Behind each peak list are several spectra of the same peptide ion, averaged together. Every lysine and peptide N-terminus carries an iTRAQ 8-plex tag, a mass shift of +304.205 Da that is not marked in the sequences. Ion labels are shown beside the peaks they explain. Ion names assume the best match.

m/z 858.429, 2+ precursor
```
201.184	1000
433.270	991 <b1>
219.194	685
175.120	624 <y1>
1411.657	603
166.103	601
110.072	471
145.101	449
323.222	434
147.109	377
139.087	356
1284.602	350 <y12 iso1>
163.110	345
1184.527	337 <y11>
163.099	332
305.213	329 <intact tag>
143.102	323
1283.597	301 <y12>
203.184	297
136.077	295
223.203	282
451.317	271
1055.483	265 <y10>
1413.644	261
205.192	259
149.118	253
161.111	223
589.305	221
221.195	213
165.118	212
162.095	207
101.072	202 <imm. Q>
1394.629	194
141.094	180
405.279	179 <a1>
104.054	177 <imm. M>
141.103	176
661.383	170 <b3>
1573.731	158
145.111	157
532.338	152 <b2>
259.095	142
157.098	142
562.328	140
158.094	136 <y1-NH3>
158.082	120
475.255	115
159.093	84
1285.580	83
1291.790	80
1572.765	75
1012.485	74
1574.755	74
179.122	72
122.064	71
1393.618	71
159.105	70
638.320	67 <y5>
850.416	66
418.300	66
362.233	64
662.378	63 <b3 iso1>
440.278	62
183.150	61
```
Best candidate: QVEGASAMGQMFR 99%
PTMs: only the fixed ones
Formula: C65[13C]7H118N21[15N]O22S2
Intensity explained: 27%
Cleavages seen: 5 of 12
Species: Escherichia coli
Order not fixed by the main ion series: G4-M8, G9-F12

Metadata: Source organism: Escherichia coli. Fragmentation was done with HCD.